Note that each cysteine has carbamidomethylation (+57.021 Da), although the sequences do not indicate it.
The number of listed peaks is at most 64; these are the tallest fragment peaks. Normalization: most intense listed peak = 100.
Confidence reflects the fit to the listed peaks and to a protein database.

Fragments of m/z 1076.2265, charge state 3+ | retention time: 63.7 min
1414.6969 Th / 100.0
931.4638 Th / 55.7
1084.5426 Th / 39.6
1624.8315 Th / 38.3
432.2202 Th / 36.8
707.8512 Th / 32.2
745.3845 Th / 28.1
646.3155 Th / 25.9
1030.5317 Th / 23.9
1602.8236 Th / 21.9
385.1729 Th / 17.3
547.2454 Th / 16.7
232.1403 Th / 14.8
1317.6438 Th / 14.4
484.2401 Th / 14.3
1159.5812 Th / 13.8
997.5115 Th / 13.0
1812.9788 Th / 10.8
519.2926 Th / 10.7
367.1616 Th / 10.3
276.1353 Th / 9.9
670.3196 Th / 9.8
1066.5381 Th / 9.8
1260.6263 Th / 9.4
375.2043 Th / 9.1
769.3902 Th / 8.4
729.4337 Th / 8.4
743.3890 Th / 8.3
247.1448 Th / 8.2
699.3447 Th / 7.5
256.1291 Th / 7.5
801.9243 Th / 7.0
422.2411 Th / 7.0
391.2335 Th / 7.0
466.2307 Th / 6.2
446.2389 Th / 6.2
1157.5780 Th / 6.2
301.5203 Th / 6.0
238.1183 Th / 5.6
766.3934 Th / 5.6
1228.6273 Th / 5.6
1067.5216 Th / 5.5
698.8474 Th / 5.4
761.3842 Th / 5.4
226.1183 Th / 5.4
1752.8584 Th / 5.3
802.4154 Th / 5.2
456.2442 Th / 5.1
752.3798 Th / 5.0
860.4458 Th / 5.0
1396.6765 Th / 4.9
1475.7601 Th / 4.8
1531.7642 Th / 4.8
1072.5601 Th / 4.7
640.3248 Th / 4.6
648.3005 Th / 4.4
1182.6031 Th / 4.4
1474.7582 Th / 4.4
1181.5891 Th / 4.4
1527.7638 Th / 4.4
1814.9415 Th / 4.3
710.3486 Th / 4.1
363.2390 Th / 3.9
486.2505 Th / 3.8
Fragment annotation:
232.1403  y2
432.2202  y4
547.2454  y5
646.3155  y6
745.3845  y7
931.4638  y8
466.2307  y8++
1030.5317  y9
1159.5812  y10
1260.6263  y11
1317.6438  y12
1414.6969  y13
707.8512  y13++
1527.7638  y14
1624.8315  y15
247.1448  b2
375.2043  b3
446.2389  b4
648.3005  b6
761.3842  b7
860.4458  b8
997.5115  b9
1084.5426  b10
1181.5891  b11
1474.7582  b14
766.3934  b15++
1602.8236  b16
801.9243  b16++
1812.9788  b18
1396.6765  y13-H2O
698.8474  y13-H2O++
699.3447  y13-NH3++
1066.5381  b10-H2O
1067.5216  b10-NH3
226.1183  int. GAP
238.1183  int. PGT-H2O
256.1291  int. PGT
276.1353  int. FQ
385.1729  int. PGTE
391.2335  int. PPPV
422.2411  int. PPVGA
484.2401  int. PGTEV
519.2926  int. PPPVGA
670.3196  int. PGTEVW
1475.7601  b14 13C
Ranking:
* VFQASDLVHSPPPVGAPLPGTEVWVVDAEGR | 0.99
Modified residues: none; Molecular formula: C147H224N38O44; Calculated mass: 3225.6459 Da; Error: +3.7 ppm; Matched intensity: 87%; Bonds covered: 24 of 30; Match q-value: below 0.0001; Neutral mass: 3225.658 Da; Residues the ladder does not order: V1-F2, S5-D6, P12-V14, A28-E29, G30-R31

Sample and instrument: This sample is of Streptomyces peucetius subsp. caesius origin. Peptides were generated by digestion with trypsin. Measured on Q Exactive HF (HCD).